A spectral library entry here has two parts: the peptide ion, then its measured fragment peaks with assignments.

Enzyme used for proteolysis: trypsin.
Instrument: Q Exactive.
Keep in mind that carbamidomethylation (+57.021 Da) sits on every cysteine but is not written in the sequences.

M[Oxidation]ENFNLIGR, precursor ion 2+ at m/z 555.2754
101.071, 975
102.056, 1130 (E immonium)
104.054, 448 (M immonium)
110.072, 2578
120.081, 6475 (F immonium)
129.103, 10000
130.087, 1284
136.076, 5708
141.066, 483
145.061, 1018
147.113, 1876
155.082, 454
158.093, 902 (y1-NH3+)
167.082, 473
170.061, 471
171.077, 535
171.113, 569
173.129, 1495
175.119, 2634 (y1+)
185.092, 1133
187.073, 476
195.077, 460
199.181, 1311
207.113, 379
213.087, 483 (b2-CH4SO+)
215.116, 394 (y2-NH3+)
216.099, 701
228.135, 1024
232.141, 2578 (y2+)
235.121, 598
248.161, 502
249.091, 1230 (a2+)
259.075, 336 (b2-H2O+)
259.124, 1000
260.145, 304
262.120, 1170
275.210, 374
277.087, 442 (b2+)
283.144, 310
317.176, 1896
327.130, 524 (b3-CH4SO+)
345.225, 1619 (y3+)
375.204, 384 (internal-FNL)
382.178, 401
401.149, 316
429.188, 374
436.233, 2225
458.311, 654 (y4+)
489.243, 477 (internal-NFNL)
572.352, 1600 (y5+)
583.318, 437
711.365, 362
719.419, 2108 (y6+)
735.374, 1440
767.393, 646
817.440, 399
833.472, 2427 (y7+)
834.461, 431
848.463, 1367
944.497, 493 (y8-H2O+)
954.059, 402
962.492, 548 (y8+)
972.485, 815
973.474, 1274
Estimated confidence: 99%

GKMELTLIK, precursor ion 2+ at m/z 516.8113
101.071, 125
102.055, 204 (E immonium)
104.053, 411 (M immonium)
110.072, 281
120.081, 1306
129.102, 10000 (y1-H2O+)
130.086, 1649 (y1-NH3+)
136.076, 308
141.102, 436
143.118, 500
147.113, 1815 (y1+)
169.097, 577 (b2-NH3+)
175.119, 448
186.124, 1392 (b2+)
187.144, 270
197.128, 215
199.180, 283
215.139, 555
221.129, 158
225.105, 150
227.175, 112
231.114, 119
242.131, 106
242.187, 119 (y2-H2O+)
246.128, 153
249.124, 127
260.197, 825 (y2+)
261.090, 1092
288.203, 512
299.159, 124
310.213, 371 (internal-LTL-H2O)
317.164, 144 (b3+)
326.172, 475 (internal-ELT-H2O)
328.223, 242 (internal-LTL)
328.372, 129
344.183, 384 (internal-ELT)
373.281, 434 (y3+)
374.174, 578 (internal-MEL)
433.818, 101
439.257, 206
457.211, 1050
457.267, 250 (internal-ELTL)
474.328, 415 (y4+)
475.223, 511 (internal-MELT)
570.293, 536
576.635, 149
587.417, 253 (y5+)
588.310, 184
716.459, 281 (y6+)
847.492, 1181 (y7+)
Estimated confidence: 99%

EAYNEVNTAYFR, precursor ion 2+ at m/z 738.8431
102.056, 883 (a1+)
110.072, 397
119.049, 330
120.081, 706 (F immonium)
129.102, 414
136.076, 10000 (Y immonium)
147.113, 238
155.082, 1119
173.092, 2341 (a2+)
175.119, 1726 (y1+)
183.076, 955 (b2-H2O+)
185.056, 397
198.086, 184 (internal-NT-H2O)
199.071, 391
201.087, 1787 (b2+)
202.082, 465
207.112, 452
216.099, 994 (internal-NT)
226.082, 493 (internal-NE-H2O)
233.092, 573
244.092, 1124 (internal-NE)
250.118, 261 (internal-YN-CO)
258.146, 168
261.086, 376
270.108, 316
278.114, 1582 (internal-YN)
283.143, 173 (internal-YF-CO)
297.157, 177
298.139, 198
305.161, 806 (y2-NH3+)
311.139, 241 (internal-YF)
318.145, 190
322.188, 615 (y2+)
331.125, 159
343.161, 372 (internal-NEV)
346.139, 533 (b3-H2O+)
357.159, 174
362.135, 202
390.130, 510
407.155, 540 (internal-YNE)
415.161, 519
433.172, 344
443.193, 273
443.872, 206
450.195, 160 (internal-NTAY)
461.204, 258
468.223, 561 (y3-NH3+)
485.250, 1158 (y3+)
556.287, 1016 (y4+)
589.226, 922 (b5-H2O+)
657.337, 1490 (y5+)
753.361, 233 (y6-H2O+)
754.353, 786 (y6-NH3+)
771.379, 5337 (y6+)
870.446, 4578 (y7+)
981.489, 164
982.476, 269
999.488, 2468 (y8+)
1065.573, 175
1096.515, 181 (y9-NH3+)
1097.486, 218
1113.534, 3484 (y9+)
1124.494, 410
1276.590, 804 (y10+)
Estimated confidence: 99%

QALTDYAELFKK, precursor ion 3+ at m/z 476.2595
101.071, 504 (a1+)
102.056, 1058 (E immonium)
119.050, 549
120.081, 2363 (F immonium)
129.066, 410
129.103, 8892 (y1-H2O+)
130.087, 1310 (y1-NH3+)
136.076, 10000 (Y immonium)
147.113, 1838 (y1+)
154.098, 932
155.082, 1912
157.134, 642 (internal-AL-CO)
171.077, 654
172.109, 731 (a2+)
173.093, 385 (internal-AE-CO)
182.093, 2095 (b2-H2O+)
183.077, 526 (b2-NH3+)
185.129, 541 (internal-AL)
187.145, 405 (internal-LT-CO)
189.087, 519 (internal-TD-CO)
191.119, 341
197.129, 559 (internal-LT-H2O)
200.103, 483 (b2+)
201.088, 1198 (internal-AE)
207.113, 626 (internal-YA-CO)
215.140, 1036 (internal-LT)
217.082, 1082 (internal-TD)
227.103, 412
235.108, 476 (internal-YA)
235.167, 405
243.135, 794 (internal-EL)
251.104, 1714 (internal-DY-CO)
257.197, 619 (y2-H2O+)
262.141, 1160
275.209, 2426 (y2+)
276.172, 2180 (internal-FK)
279.098, 518 (internal-DY)
296.160, 616 (b3-NH3+)
314.172, 783 (internal-AEL)
364.151, 470 (internal-YAE)
378.214, 509
379.200, 432
384.236, 874
396.227, 335 (b4-H2O+)
409.210, 650
422.278, 1805 (y3+)
480.246, 989
493.242, 332
494.227, 607
497.319, 419
511.253, 4087 (b5-H2O+)
535.362, 1307 (y4+)
589.347, 1021
593.334, 436
646.409, 1171
664.406, 1750 (y5+)
674.315, 877 (b6-H2O+)
695.420, 638
723.415, 2275
735.440, 2566 (y6+)
745.354, 357 (b7-H2O+)
836.500, 356
898.506, 1396 (y7+)
1013.535, 609 (y8+)
Estimated confidence: 99%